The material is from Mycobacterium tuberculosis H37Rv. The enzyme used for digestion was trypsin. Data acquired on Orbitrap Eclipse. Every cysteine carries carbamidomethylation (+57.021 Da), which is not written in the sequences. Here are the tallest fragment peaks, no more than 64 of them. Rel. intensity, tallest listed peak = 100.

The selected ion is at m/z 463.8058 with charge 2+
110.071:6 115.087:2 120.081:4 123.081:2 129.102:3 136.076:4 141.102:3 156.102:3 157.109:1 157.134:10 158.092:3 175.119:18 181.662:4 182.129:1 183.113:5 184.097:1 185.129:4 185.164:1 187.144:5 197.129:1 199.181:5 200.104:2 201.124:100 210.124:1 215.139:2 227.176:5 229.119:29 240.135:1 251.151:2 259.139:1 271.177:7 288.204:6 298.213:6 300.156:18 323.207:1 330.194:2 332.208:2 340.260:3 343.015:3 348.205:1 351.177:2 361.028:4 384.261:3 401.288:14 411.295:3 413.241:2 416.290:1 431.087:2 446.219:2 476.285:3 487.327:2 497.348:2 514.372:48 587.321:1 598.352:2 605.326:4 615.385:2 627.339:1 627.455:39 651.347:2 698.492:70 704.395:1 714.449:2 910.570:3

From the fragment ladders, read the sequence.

The precursor ion at m/z 463.8058 carries charge 2+, so its neutral mass is 925.597 Da.

Starting from water plus a proton (19.018), the y series reads from the C-terminus:
y1 175.119: +156.101 = R
y2 288.204: +113.085 = L/I
y3 401.288: +113.084 = L/I
y4 514.372: +113.084 = L/I
y5 627.455: +113.083 = L/I
y6 698.492: +71.037 = A
Spacing between the final y ion and MH+: 228.11 = tentatively D + L/I, or E + V, or M + P, order unknown

Stepping through the b ions from the N-terminus, beginning from a proton (1.007):
b2 229.119: +228.112 = tentatively D + L/I, or E + V, or M + P, order unknown
b3 300.156: +71.037 = A
b4 413.241: +113.085 = L/I

Together the steps give [228.112 Da]ALLLLR, with each open stretch written as its mass. L is written for L/I.

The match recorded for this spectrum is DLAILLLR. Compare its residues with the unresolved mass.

- DL: calculated 228.111, observed 228.112
Whole peptide: calculated 925.596 Da, measured 925.597.

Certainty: confident, 99%
Peak identities:
157.11,y1-H2O+
157.13,int LA-CO
158.09,y1-NH3+
175.12,y1+
185.13,int LA
199.18,int IL-CO
201.12,a2+
227.18,int IL
229.12,b2+
271.18,y2-NH3+
288.20,y2+
298.21,int LAI
300.16,b3+
340.26,int ILL
384.26,y3-NH3+
401.29,y3+
411.30,int LAIL
413.24,b4+
497.35,y4-NH3+
514.37,y4+
627.46,y5+
698.49,y6+